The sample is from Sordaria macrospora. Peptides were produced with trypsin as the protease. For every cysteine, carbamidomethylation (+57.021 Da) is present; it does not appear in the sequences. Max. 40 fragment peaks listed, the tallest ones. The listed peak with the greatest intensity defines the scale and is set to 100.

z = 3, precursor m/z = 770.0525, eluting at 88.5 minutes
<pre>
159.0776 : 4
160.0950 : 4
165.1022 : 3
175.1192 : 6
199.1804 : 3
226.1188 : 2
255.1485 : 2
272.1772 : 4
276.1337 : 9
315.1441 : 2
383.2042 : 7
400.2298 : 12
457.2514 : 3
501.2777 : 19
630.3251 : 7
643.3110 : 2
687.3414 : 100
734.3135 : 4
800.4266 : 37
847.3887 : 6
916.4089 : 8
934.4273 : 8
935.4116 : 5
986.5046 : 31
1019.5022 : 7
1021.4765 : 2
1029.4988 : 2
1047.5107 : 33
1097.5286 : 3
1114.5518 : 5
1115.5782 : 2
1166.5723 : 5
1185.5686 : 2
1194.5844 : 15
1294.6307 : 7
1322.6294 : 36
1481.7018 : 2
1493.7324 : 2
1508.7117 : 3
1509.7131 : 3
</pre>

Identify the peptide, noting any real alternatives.
1. ADEFRDISLFQWLGETPQR, confident

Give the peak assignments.
y6 687.3414; y7 800.4266; b11 1322.6294; b9 1047.5107; y8 986.5046; y4 501.2777; b10 1194.5844; y3 400.2298; FQ internal 276.1337; b8 934.4273; b8-H2O 916.4089; y5 630.3251; y3-NH3 383.2042; y1 175.1192; b7 847.3887; y9 1114.5518; b6 734.3135; a2 159.0776; b12 M+1 1509.7131; b12 1508.7117; y9-NH3 1097.5286; b9-H2O 1029.4988; QW internal 315.1441; PQ internal 226.1188

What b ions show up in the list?
b6, b7, b8, b9, b10, b11 and b12.

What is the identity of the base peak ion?
The annotation at m/z 687.3414 is y6, which stands for the last 6 residues (GETPQR), charge 1+.

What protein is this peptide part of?
Cupin type-1 domain-containing protein (SMACR_01555, A0A8S9A0E5), residues 401 to 419.

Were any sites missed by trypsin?
Total missed: 1 (after R5).